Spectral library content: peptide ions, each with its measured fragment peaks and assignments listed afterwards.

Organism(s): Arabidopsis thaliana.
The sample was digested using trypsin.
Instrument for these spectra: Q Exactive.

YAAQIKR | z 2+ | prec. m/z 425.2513
68.828,37
70.066,129
72.081,183
74.061,251
75.056,104
84.081,172 K-NH3 immonium
86.097,293 L/I immonium
101.071,93 Q immonium
110.072,38
112.088,33 R-NH3 immonium
116.071,89
129.102,196
130.086,27
136.076,1000 Y immonium
143.081,54 internal AA
147.113,113
161.092,216
169.134,41
175.119,261 y1
185.165,107
189.087,109
200.104,42 internal AQ
201.034,30
207.113,595 a2
218.060,52
235.108,362 b2
246.181,52
271.140,39 internal AAQ
272.683,30 y4++
303.213,54 y2
306.145,34 b3
308.202,250 y5++
343.720,286 y6++
367.183,29
396.898,30
409.229,33
416.300,151 y3
436.291,55
456.318,167
544.358,178 y4
598.361,30 y5-NH3
615.394,442 y5
624.369,31
686.435,166 y6
Reliability: 0.99

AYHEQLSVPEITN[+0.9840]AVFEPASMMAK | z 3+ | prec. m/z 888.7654
199.107,55 internal PE-CO
201.123,39 y2-NH3
210.025,214
215.138,33 internal IT
217.081,114 internal TN[+0.9840]
219.148,56 internal VF-CO
227.102,451 internal PE
229.118,29
236.361,27
240.097,29
244.164,32
247.142,44 internal VF
256.128,46 internal PAS
277.117,42 internal FE
288.118,54 internal TN[+0.9840]A
326.170,45 internal VPE
340.185,164 internal PEI
349.190,51 y3
359.188,28
369.168,36
372.165,95 b3
403.184,29
423.223,100
441.236,79 internal PEIT
480.230,41 y4
501.207,49 b4
556.261,112 internal PEITN[+0.9840]
566.369,34
567.259,97 y5
589.244,31 internal PASMMA
599.306,32
609.282,33
627.297,49 internal PEITN[+0.9840]A
629.265,141 b5
638.285,33
645.278,36
676.335,36 b12-NH3++
684.843,33 b12++
699.312,36
735.352,821 y7
742.353,371 b6
797.360,37
811.375,237 b7-H2O
829.385,212 b7
846.382,45 y8-H2O
864.395,288 y8
865.376,57
868.918,36 y16++
880.420,56
882.470,110
900.445,105
910.439,1000 b8-H2O
928.449,563 b8
1002.473,38
1011.459,866 y9
1044.549,41
1075.477,43
1110.530,488 y10
1154.540,334 b10
1181.559,163 y11
1267.637,91 b11
1296.589,329 y12
1350.678,38 b12-H2O
1397.643,339 y13
Reliability: 0.99